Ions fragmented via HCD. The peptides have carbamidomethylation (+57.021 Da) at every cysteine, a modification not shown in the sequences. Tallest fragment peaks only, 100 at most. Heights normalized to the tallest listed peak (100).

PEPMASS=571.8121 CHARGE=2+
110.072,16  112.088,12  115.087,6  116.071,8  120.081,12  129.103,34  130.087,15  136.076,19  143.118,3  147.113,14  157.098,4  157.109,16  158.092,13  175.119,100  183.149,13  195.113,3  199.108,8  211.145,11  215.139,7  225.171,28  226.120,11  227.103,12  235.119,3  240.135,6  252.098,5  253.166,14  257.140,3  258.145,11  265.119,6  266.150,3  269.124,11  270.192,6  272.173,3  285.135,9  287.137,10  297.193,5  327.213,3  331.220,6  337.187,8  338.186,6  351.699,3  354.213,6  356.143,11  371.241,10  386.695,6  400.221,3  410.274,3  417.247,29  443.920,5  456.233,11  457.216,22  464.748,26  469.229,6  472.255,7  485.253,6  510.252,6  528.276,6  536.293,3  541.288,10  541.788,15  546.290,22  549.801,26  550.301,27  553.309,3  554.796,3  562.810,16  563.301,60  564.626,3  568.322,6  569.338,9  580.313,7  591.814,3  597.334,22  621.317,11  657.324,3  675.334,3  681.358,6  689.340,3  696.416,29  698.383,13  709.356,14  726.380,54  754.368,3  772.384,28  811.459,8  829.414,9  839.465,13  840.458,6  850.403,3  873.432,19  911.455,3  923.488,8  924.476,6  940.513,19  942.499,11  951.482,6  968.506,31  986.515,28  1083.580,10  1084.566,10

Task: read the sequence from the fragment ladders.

Precursor (2+) at m/z 571.8121: neutral mass 1141.610 Da.

Starting from water plus a proton (19.018), the y series reads from the C-terminus:
y1 175.119: +156.101 = R
y3 417.247: +242.128 = perhaps E + L/I, or K + N (order unknown)
y4 546.290: +129.043 = E
y5 675.334: +129.044 = E
y6 772.384: +97.050 = P
y7 873.432: +101.048 = T
y8 986.515: +113.083 = L/I
Beyond the last y ion, up to the whole peptide (MH+): 156.10 = R

Beginning at a proton (1.007), read the b ions from the N-terminus:
b2 270.192: +269.185 = perhaps L/I + R (order unknown)
b3 371.241: +101.049 = T
b5 597.334: +226.093 = perhaps E + P (order unknown)
b6 726.380: +129.046 = E
b7 839.465: +113.085 = L/I
b8 968.506: +129.041 = E
Taking water and the last b ion from MH+ leaves 156.10 = R

Spectrum assigned to RLTPEEIER (calc. 1141.609 Da). Telling L from I takes more than these masses.

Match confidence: very high
Peaks accounted for: immonium R-NH3 112.088, y1-H2O 157.109, y1-NH3 158.092, y1 175.119, internal TP 199.108, internal LT 215.139, internal PE 227.103, b2-NH3 253.166, b2 270.192, y2-NH3 287.137, b3-NH3 354.213, b3 371.241, y6++ 386.695, y3-NH3 400.221, y3 417.247, internal PEEI 469.229, y8-NH3++ 485.253, y4-H2O 528.276, y4 546.290, prec-H2O++ 562.810, prec-NH3++ 563.301, a5 569.338, b5-NH3 580.313, b5 597.334, y5-H2O 657.324, y5 675.334, a6 698.383, b6-NH3 709.356, b6 726.380, y6-H2O 754.368, y6 772.384, b7 839.465, y7 873.432, a8 940.513, b8-NH3 951.482, b8 968.506, y8 986.515